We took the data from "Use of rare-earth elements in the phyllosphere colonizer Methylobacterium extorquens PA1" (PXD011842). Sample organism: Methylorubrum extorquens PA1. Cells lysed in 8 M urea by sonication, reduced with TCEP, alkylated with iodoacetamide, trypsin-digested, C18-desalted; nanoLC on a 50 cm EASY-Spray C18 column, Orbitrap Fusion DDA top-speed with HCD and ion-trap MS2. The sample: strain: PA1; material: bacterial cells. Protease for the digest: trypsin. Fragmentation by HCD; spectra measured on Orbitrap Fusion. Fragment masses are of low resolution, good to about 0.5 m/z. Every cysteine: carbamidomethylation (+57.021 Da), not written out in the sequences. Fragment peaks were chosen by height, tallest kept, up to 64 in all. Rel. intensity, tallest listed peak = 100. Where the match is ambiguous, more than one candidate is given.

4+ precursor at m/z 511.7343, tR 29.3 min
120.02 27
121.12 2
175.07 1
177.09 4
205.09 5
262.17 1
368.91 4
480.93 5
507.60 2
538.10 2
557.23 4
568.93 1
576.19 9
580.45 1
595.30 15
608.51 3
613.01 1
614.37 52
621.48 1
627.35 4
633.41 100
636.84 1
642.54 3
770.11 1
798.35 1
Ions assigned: 120.02 imm F, 177.09 a2, 205.09 b2, 368.91 y7(2+), 480.93 y15(3+), 576.19 y19(3+) or b20(3+), 595.30 y20(3+) or b21(3+), 614.37 y21(3+), 633.41 y22(3+) or y14-H2O(2+), 642.54 y14(2+)
Hits:
1. FGGGGGGDRFGGGGGDRFGGGSR: leaning
2. FGGGGDRFGGGGGGGDRFGGGSR: doubtful
More than one peptide fits the precursor and some of the fragments.
Precursor neutral mass: 2042.908 Da